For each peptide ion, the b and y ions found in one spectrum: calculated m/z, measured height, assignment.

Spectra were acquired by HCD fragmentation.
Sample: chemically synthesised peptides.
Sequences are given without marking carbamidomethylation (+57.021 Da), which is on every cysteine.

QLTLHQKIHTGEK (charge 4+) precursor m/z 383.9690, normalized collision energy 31
    147.113 84.5 <y1>
    286.145 11.9 <y5++>
    333.177 42.2 <y3>
    359.865 83.0 <y9+++>
    397.560 48.2 <y10+++>
    431.242 84.2 <y11+++>
    434.225 76.6 <y4>
    462.921 27.9 <b12+++>
    470.764 16.1 <y8++>
    539.294 100.0 <y9++>
    571.283 53.4 <y5>
    684.367 22.6 <y6>
    812.462 14.3 <y7>
    940.521 15.1 <y8>

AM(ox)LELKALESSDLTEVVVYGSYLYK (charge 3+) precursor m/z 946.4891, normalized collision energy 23
    147.113 28.5 <y1>
    423.260 18.7 <y3>
    673.356 25.9 <y5>
    709.366 26.5 <b13++>
    730.377 87.2 <y6>
    759.890 27.6 <b14++>
    824.411 66.5 <b15++>
    873.945 65.7 <b16++>
    893.440 100.0 <y7>
    923.479 64.6 <b17++>
    973.014 22.2 <b18++>
    992.509 84.0 <y8>
    1015.549 24.5 <b9>
    1091.577 79.0 <y9>
    1190.646 30.8 <y10>
    1319.688 35.7 <y11>

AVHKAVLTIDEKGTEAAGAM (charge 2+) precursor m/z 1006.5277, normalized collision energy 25
    308.172 16.4 <b3>
    436.267 19.1 <b4>
    507.304 27.1 <b5>
    549.234 8.5 <y6>
    606.372 29.2 <b6>
    719.456 32.0 <b7>
    796.936 10.5 <b15++>
    832.454 25.1 <b16++>
    867.973 43.8 <b17++>
    896.484 34.6 <b18++>
    921.475 26.3 <y18++>
    932.002 100.0 <b19++>
    933.588 10.4 <b9>
    964.440 18.6 <y10>
    1048.615 18.6 <b10>
    1079.467 18.5 <y11>
    1192.551 14.5 <y12>
    1293.599 23.3 <y13>
    1406.683 18.8 <y14>
    1505.752 12.5 <y15>
    1576.789 14.4 <y16>

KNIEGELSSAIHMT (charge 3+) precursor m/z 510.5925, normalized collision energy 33
    120.066 71.9 <y1>
    243.140 6.9 <b4++>
    243.145 6.9 <b2>
    251.106 6.5 <y2>
    251.128 1.9 <y4++>
    336.172 4.1 <b6++>
    356.229 10.6 <b3>
    373.679 4.2 <y7++>
    388.165 60.0 <y3>
    436.230 6.2 <b8++>
    485.272 14.0 <b4>
    501.249 24.2 <y4>
    542.293 19.6 <b5>
    572.286 22.4 <y5>
    659.318 37.4 <y6>
    671.336 100.0 <b6>
    746.350 35.9 <y7>
    784.420 23.6 <b7>
    871.452 2.9 <b8>

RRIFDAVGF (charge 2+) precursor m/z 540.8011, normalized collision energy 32
    166.086 29.9 <y1>
    223.108 22.6 <y2>
    287.185 1.9 <b4++>
    313.210 1.2 <b2>
    322.176 1.9 <y3>
    344.698 100.0 <b5++>
    380.217 24.2 <b6++>
    393.213 0.5 <y4>
    429.751 19.4 <b7++>
    458.262 14.1 <b8++>
    573.362 1.3 <b4>
    688.389 3.5 <b5>
    759.426 3.9 <b6>
    858.494 2.5 <b7>
    915.516 2.1 <b8>
    924.494 1.0 <y8>

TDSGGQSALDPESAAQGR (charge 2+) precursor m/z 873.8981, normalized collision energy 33
    175.119 7.7 <y1>
    217.082 5.3 <b2>
    232.140 6.0 <y2>
    304.114 1.7 <b3>
    360.199 4.2 <y3>
    418.157 1.6 <b5>
    431.236 6.4 <y4>
    502.273 3.2 <y5>
    546.215 3.2 <b6>
    589.305 9.7 <y6>
    633.247 3.6 <b7>
    704.285 3.0 <b8>
    718.348 2.6 <y7>
    815.401 100.0 <y8>
    817.369 2.4 <b9>
    930.428 24.3 <y9>
    1043.512 20.1 <y10>
    1114.549 13.4 <y11>
    1201.581 16.8 <y12>
    1329.639 2.0 <y13>
    1386.661 2.1 <y14>

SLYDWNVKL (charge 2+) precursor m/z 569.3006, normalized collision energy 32
    132.102 5.1 <y1>
    201.123 54.2 <b2>
    260.197 46.4 <y2>
    359.265 14.5 <y3>
    364.187 2.8 <b3>
    469.243 3.9 <y7++>
    473.308 15.9 <y4>
    479.214 4.1 <b4>
    659.388 41.9 <y5>
    665.293 2.2 <b5>
    774.414 45.9 <y6>
    779.336 1.1 <b6>
    878.404 2.5 <b7>
    937.478 100.0 <y7>
    1050.562 1.2 <y8>

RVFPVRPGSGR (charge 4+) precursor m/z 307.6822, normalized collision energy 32
    175.119 25.7 <y1>
    237.127 6.3 <y5++>
    256.177 95.2 <b2>
    275.828 6.2 <y8+++>
    315.178 16.4 <y6++>
    319.172 4.4 <y3>
    364.712 47.7 <y7++>
    376.194 8.4 <y4>
    403.245 15.8 <b3>
    413.238 100.0 <y8++>
    473.247 74.0 <y5>

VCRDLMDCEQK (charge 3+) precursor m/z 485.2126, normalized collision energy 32
    147.113 23.9 <y1>
    260.106 2.5 <b2>
    266.121 20.8 <b4++>
    275.171 19.9 <y2>
    282.626 3.6 <y4++>
    322.663 3.2 <b5++>
    340.139 1.9 <y5++>
    404.214 5.9 <y3>
    405.660 2.0 <y6++>
    416.207 3.1 <b3>
    445.697 3.1 <b7++>
    531.234 52.3 <b4>
    564.245 36.9 <y4>
    597.766 14.5 <y9++>
    644.318 71.0 <b5>
    677.781 100.0 <y10++>
    679.272 74.4 <y5>
    775.359 9.2 <b6>
    810.312 22.5 <y6>
    890.386 10.4 <b7>
    923.396 2.4 <y7>
    1050.417 3.3 <b8>

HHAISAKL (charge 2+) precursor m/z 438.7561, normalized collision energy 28
    260.197 33.8 <y2>
    275.125 100.0 <b2>
    370.227 52.4 <y7++>
    459.246 38.3 <b4>
    546.278 27.9 <b5>
    602.387 52.5 <y6>
    617.315 67.5 <b6>
    739.446 35.1 <y7>

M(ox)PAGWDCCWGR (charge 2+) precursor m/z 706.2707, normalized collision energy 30
    175.119 16.6 <y1>
    232.140 29.9 <y2>
    245.095 44.7 <b2>
    316.133 26.1 <b3>
    373.154 9.5 <b4>
    418.220 9.9 <y3>
    578.250 11.0 <y4>
    584.227 5.0 <y9++>
    632.753 39.1 <y10++>
    674.260 100.0 <b6>
    738.281 41.3 <y5>
    853.308 61.7 <y6>
    1039.387 24.6 <y7>
    1096.409 89.8 <y8>
    1167.446 43.9 <y9>
    1264.499 17.0 <y10>